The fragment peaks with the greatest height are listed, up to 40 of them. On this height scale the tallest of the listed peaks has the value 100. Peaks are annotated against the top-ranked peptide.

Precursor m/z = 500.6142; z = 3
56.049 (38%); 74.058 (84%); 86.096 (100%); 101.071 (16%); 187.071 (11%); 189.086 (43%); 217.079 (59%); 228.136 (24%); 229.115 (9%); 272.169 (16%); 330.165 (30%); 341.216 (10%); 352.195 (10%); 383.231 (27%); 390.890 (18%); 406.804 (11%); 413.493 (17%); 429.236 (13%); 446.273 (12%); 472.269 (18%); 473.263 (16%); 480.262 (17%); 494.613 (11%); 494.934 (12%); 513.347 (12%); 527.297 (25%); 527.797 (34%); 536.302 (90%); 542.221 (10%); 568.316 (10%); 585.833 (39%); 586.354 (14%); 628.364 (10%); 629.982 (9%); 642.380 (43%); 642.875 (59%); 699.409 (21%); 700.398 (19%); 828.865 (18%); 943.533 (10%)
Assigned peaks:
y2 +PR 272.169
y4 +LK 513.347
y5 +D 628.364
y6 +A 699.409
y8 +ML 943.533
y8^2 472.269
y9^2 +Q 536.302
y10^2 +V 585.833
y10^3 390.890
y11^2 +L 642.380
b2 +TD 217.079
b3 +L 330.165
b4 +V 429.236
y3-17 383.231
y9-18^2 527.297
a1 74.058
a2 189.086
p-18^3 494.613
p-17^3 494.934
int(AD) 187.071
int(DL) 229.115
int(LVQ) 341.216
Imm-L/I 86.096
Imm-Q 101.071
Peptide call: TDLVQMLADLKPR (99%)
Elemental formula: C65H114N18O20S
Theoretical neutral mass: 1498.8177 Da
Mass error: +2.0 ppm
Intensity explained: 70%
Cleavages seen: 8 of 12
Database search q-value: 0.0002
Precursor neutral mass: 1498.821 Da

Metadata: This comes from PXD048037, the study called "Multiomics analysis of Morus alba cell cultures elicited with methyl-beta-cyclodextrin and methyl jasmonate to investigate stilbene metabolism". Sample source (organism): Morus alba. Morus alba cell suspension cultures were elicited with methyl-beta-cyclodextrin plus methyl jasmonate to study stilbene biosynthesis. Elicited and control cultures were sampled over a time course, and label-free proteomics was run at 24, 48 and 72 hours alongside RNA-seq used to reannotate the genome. The digestion used trypsin. MS instrument: 6550 iFunnel Q-TOF LC/MS | fragmentation: CID.